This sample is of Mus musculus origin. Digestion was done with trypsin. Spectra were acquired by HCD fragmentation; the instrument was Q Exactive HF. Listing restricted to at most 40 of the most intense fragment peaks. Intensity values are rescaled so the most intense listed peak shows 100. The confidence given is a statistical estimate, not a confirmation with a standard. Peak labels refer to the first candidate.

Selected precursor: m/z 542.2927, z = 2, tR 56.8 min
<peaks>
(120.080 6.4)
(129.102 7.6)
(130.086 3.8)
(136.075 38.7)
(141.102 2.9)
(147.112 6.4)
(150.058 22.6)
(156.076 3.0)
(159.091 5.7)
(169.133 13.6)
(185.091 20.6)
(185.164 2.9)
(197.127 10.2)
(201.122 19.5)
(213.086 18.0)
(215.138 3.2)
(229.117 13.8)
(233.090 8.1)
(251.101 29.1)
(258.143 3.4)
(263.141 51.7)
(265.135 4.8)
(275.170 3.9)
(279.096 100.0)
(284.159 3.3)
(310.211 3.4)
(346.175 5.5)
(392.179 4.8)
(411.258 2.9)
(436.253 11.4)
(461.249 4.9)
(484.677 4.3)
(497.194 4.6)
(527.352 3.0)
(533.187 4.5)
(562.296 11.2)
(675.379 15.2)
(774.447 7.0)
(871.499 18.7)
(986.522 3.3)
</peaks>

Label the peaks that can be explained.
129.102 is y(1)-H2O, 130.086 is y(1)-NH3, 147.112 is y(1), 159.091 is Imm-W, 185.091 is a(2), 213.086 is b(2), 258.143 is y(2)-NH3, 275.170 is y(2), 310.211 is int PVI, 411.258 is int PVIT, 436.253 is y(7)^2, 461.249 is y(3), 562.296 is y(4), 675.379 is y(5), 774.447 is y(6), 871.499 is y(7), 986.522 is y(8)

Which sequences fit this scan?
PDPVITWQK, 0.99

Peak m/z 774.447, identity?
It is y(6) at m/z 774.447: the last 6 residues (VITWQK), charge 1+.

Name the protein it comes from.
Titin (Ttn, A2ASS6), residues 32844 to 32852.

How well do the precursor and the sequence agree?
The mass error is -4.8 ppm, as the calculated m/z is 542.2953.